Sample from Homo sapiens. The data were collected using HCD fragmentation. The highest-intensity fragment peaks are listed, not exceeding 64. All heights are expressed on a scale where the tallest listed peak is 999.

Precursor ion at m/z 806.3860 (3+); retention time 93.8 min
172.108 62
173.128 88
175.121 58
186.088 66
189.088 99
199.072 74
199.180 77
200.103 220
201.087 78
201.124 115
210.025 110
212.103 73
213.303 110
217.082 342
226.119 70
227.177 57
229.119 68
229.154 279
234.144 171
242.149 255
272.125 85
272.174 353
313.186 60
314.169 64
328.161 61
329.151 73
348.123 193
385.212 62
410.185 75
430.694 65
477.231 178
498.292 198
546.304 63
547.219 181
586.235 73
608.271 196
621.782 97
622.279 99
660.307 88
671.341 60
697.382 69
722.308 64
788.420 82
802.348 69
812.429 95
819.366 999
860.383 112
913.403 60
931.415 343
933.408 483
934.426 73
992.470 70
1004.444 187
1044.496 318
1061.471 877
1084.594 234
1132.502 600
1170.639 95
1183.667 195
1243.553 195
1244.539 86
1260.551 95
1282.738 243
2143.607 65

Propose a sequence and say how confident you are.
  SEMAQIAEALLQAGANPNMQDSK (0.99)

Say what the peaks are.
y2 at 234.144 | y4 at 477.231 | y5 at 608.271 | y6 at 722.308 | y7 at 819.366 | y7(2+) at 410.185 | y8 at 933.408 | y9 at 1004.444 | y10 at 1061.471 | y11 at 1132.502 | y12 at 1260.551 | b2 at 217.082 | b3 at 348.123 | b5 at 547.219 | b6 at 660.307 | b8 at 860.383 | b9 at 931.415 | b10 at 1044.496 | y7-NH3 at 802.348 | y12-NH3 at 1243.553 | y12-H2O(2+) at 621.782 | y12-NH3(2+) at 622.279 | b2-H2O at 199.072 | b9-H2O at 913.403 | a2 at 189.088 | int. AQ-CO at 172.108 | int. AN at 186.088 | int. LL-CO at 199.180 | int. AQ at 200.103 | int. AE at 201.087 | int. NP at 212.103 | int. LL at 227.177 | int. QI at 242.149 | int. AEA at 272.125 | int. AQI at 313.186 | int. IAE at 314.169 | int. QAGA at 328.161

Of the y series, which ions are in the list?
y2, y4, y5, y6, y7, y8, y9, y10, y11 and y12.

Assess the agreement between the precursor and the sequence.
The theoretical m/z is 806.3860, which gives an error of 0.0 ppm.

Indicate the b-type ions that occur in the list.
b2, b3, b5, b6, b8, b9 and b10.